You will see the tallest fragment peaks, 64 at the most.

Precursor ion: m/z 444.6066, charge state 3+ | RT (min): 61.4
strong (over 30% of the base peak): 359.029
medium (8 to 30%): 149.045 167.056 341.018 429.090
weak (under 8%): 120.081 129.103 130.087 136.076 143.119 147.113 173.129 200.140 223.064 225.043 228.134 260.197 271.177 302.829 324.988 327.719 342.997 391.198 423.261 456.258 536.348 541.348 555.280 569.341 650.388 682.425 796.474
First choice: AVRELINIYLK
Estimated probability: 0.90
Modifications: none
Formula: C62H106N16O16
Theoretical neutral mass: 1330.7973 Da
Precursor mass error: +0.5 ppm
Explained intensity: 16%
Bonds covered: 7 of 10
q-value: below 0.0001
Protein match: Glycylpeptide N-tetradecanoyltransferase 2 (Nmt2, O70311)
Position in protein: 381-391
Species: Mus musculus
Stretches of unproven order: A1-E4
Assigned peaks: y1 +K = 147.113 | y2 +L = 260.197 | y3 +Y = 423.261 | y4 +I = 536.348 | y5 +N = 650.388 | b4 = 456.258 | b5 +L = 569.341 | b6 +I = 682.425 | b7 +N = 796.474 | y1-H2O = 129.103 | y1-NH3 = 130.087 | a2 = 143.119 | a5 = 541.348 | immonium Y = 136.076

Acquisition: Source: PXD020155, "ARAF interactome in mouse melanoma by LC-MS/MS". The sample originates from Mus musculus. Experimental condition: strain: NRAS-mutated mouse melanoma cells; material: cultured melanoma cells; medium: HAM F-12 with 10% fetal bovine serum; extract: anti-ARAF immunoprecipitation, on-bead tryptic digest. The digesting enzyme was trypsin. The spectra come from Q Exactive HF-X, and fragmentation was by HCD.